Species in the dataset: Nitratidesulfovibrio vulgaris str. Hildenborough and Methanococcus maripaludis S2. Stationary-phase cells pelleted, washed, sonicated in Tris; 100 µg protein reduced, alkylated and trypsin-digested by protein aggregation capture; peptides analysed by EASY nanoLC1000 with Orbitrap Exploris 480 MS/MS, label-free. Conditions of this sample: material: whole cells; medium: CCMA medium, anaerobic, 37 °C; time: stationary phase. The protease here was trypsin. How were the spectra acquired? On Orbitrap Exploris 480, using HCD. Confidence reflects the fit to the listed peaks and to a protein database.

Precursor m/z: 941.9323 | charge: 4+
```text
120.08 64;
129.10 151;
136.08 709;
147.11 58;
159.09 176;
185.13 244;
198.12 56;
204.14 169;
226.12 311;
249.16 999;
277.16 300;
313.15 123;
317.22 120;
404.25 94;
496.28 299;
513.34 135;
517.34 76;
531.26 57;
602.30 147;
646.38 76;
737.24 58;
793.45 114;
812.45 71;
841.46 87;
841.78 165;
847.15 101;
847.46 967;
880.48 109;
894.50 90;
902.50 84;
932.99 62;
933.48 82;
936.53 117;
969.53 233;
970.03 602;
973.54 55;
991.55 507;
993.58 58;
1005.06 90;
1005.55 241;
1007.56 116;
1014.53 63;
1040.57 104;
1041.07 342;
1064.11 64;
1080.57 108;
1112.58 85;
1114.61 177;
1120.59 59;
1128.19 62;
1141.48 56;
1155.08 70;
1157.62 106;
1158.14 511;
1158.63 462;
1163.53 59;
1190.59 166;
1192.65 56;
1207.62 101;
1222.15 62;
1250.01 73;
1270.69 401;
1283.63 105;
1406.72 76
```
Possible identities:
1) YIYDNDNDWWANDSHVHNVGAASEPTFELSLGK, secure
Chemical formula: C168H234N44O56
Calculated monoisotopic mass: 3763.6815 Da
Matched intensity: 40%
Bonds covered: 16 of 32
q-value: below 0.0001
From protein: Hemolysin-type calcium-binding repeat protein (DVU_1012, Q72DB7)
Location: 2581-2613
Organism: Nitratidesulfovibrio vulgaris
Precursor neutral mass: 3763.700 Da
Fragment ions: 147.11: y1; 204.14: y2; 317.22: y3; 404.25: y4; 517.34: y5; 646.38: y6; 793.45: y7; 894.50: y8; 991.55: y9; 496.28: y9++; 1120.59: y10; 1207.62: y11; 1406.72: y14; 1155.08: y22++; 1190.59: y23++; 1283.63: y24++; 1163.53: y31+++; 277.16: b2; 129.10: y1-H2O; 973.54: y9-H2O; 249.16: a2; 120.08: imm F; 136.08: imm Y; 159.09: imm W